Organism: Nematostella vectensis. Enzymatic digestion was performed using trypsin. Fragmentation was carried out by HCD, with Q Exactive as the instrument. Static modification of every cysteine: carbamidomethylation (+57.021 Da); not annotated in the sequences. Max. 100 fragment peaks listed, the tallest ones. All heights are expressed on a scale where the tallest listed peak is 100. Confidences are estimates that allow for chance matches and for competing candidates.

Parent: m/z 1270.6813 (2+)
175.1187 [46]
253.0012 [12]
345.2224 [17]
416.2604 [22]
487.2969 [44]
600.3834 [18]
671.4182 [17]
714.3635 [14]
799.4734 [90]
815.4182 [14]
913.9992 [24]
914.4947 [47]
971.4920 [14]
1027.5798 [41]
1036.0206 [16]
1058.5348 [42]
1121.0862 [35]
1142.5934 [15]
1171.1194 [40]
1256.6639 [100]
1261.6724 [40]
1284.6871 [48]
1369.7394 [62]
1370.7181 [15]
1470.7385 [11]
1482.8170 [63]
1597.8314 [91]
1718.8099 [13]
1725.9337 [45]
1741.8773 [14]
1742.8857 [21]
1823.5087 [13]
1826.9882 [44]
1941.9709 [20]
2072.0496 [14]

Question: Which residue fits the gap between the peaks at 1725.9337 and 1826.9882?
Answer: Observed difference: 101.0545. Matching residue: threonine (T). Residue mass: 101.0477.

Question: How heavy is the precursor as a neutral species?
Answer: Evaluating 2 × (m/z − 1.00728) gives 2539.348 Da.

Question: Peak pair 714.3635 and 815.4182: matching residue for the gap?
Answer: The distance between the peaks is 101.0547, which fits the residue mass of threonine (T), 101.0477.

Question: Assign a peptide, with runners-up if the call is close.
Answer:
- LSVGLEDTKDLINDLDQALAAAVR | 0.99

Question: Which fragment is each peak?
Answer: [(1256.6639, "y12"), (1597.8314, "y15"), (799.4734, "y8"), (1482.8170, "y14"), (1369.7394, "y13"), (1284.6871, "b12"), (914.4947, "y9"), (175.1187, "y1"), (1725.9337, "y16"), (1826.9882, "y17"), (487.2969, "y5"), (1058.5348, "b10"), (1027.5798, "y10"), (1261.6724, "precursor-H2O++"), (1121.0862, "y21++"), (913.9992, "y17++"), (416.2604, "y4"), (1742.8857, "b16 isotope"), (600.3834, "y6"), (671.4182, "y7"), (345.2224, "y3"), (1036.0206, "y19++"), (1741.8773, "b16"), (714.3635, "b7"), (815.4182, "b8")]

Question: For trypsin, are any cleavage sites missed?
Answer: Number missed: 1, directly after K9.

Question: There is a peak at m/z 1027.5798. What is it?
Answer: The signal at m/z 1027.5798 corresponds to y10, namely the last 10 residues (LDQALAAAVR), charge 1+.

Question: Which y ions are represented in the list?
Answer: y1, y3, y4, y5, y6, y7, y8, y9, y10, y12, y13, y14, y15, y16, y17, y19 and y21.

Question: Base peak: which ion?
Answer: The peak at m/z 1256.6639 is the ion y12, which here means the last 12 residues (NDLDQALAAAVR), charge 1+.